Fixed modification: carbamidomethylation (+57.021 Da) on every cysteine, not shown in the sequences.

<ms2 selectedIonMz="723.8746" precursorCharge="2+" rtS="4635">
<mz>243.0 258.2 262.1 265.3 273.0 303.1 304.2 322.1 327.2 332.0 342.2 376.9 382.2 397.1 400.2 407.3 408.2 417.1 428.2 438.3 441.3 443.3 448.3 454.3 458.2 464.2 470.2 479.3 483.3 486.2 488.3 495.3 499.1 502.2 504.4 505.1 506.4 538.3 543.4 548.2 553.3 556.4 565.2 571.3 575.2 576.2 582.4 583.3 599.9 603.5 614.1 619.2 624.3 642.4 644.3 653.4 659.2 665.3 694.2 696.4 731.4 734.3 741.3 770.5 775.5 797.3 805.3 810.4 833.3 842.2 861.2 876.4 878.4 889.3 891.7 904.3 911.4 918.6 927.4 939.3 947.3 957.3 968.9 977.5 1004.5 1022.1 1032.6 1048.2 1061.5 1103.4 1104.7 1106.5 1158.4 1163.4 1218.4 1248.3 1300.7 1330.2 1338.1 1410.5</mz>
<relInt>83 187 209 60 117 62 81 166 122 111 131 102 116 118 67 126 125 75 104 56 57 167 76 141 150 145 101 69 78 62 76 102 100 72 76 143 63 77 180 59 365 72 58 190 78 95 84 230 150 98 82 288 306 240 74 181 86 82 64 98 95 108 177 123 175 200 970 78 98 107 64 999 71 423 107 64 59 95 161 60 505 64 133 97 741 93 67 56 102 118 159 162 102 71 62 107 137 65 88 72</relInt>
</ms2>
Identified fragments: 243.0 [b2], 342.2 [b3], 443.3 [b4], 486.2 [y4-H2O], 504.4 [y4], 543.4 [a6], 553.3 [y11^2 or b6-H2O], 571.3 [b6], 619.2 [y5], 624.3 [b7-H2O], 642.4 [b7], 741.3 [b8], 805.3 [y7], 810.4 [b9-H2O], 876.4 [y8], 947.3 [y9], 1004.5 [y10], 1300.7 [b13 or y13-NH3]
Peptide call: EIVTGAAVSDEEVK (99%)
PTMs: none; Theoretical neutral mass: 1445.7250 Da; Error: +6.7 ppm; Matched intensity: 40%; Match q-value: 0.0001; Order not shown by the fragments: E1-I2, E11-K14

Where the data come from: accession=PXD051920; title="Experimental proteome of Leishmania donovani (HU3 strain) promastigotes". The analysed material came from Leishmania donovani. Sample details: strain: HU3; material: promastigote cells; time: mid-logarithmic growth phase; medium: RPMI with 10% fetal bovine serum and hemin. The peptides come from proteins digested with trypsin. Tandem mass spectra were obtained on LTQ Orbitrap Velos. Fragment tolerance: 0.5 m/z.